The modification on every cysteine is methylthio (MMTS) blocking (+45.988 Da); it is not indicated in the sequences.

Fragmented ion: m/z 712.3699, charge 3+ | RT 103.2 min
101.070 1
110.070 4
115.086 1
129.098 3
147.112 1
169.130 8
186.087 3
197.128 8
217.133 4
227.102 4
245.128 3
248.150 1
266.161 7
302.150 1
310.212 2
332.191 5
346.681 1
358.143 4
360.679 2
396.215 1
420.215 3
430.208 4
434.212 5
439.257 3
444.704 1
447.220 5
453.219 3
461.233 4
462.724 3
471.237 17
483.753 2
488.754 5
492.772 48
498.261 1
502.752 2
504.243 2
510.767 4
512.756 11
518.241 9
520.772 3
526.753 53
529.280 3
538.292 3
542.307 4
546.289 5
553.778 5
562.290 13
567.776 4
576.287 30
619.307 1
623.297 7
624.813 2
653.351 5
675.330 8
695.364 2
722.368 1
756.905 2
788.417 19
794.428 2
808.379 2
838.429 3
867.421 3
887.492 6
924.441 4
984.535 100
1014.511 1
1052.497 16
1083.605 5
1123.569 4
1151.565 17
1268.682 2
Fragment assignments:
147.112 y1
332.191 y3
447.220 y4
546.289 y5
675.330 y6
788.417 y7
887.492 y8
984.535 y9
492.772 y9^2+
1083.605 y10
542.307 y10^2+
1268.682 y12
756.905 y14^2+
266.161 b2
623.297 b5
360.679 b6^2+
867.421 b7
434.212 b7^2+
924.441 b8
462.724 b8^2+
1052.497 b9
526.753 b9^2+
1151.565 b10
576.287 b10^2+
624.813 b11^2+
248.150 b2-H2O
518.241 b9-NH3^2+
567.776 b10-NH3^2+
1123.569 a10
186.087 internal-GQ
197.128 internal-VP
217.133 internal-PF-CO
227.102 internal-PE
245.128 internal-PF
302.150 internal-PFG
310.212 internal-PVL
358.143 internal-PEM
430.208 internal-PFGQ
439.257 internal-PVLE
529.280 internal-PFGQV
653.351 internal-PVLEVD
101.070 immonium Q
110.070 immonium H
Match: HKPEMPFGQVPVLEVDGQK [99%]
Precursor mass error: -0.1 ppm | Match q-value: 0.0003 | Protein: glutathione transferase (HPBE_LOCUS10559, A0A183FRS1) | Residues: 42-60 | Observed mass: 2134.088 Da | Residues whose order the peaks leave open: H1-K2, P3-M5, G17-Q18

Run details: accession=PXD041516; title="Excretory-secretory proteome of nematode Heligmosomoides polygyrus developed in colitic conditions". Source species: Heligmosomoides polygyrus bakeri. Experimental condition: material: excretory-secretory products; time: L4 stage (6 days post infection). The enzyme used for digestion was trypsin. Measurements were performed with LTQ Orbitrap Elite as the instrument.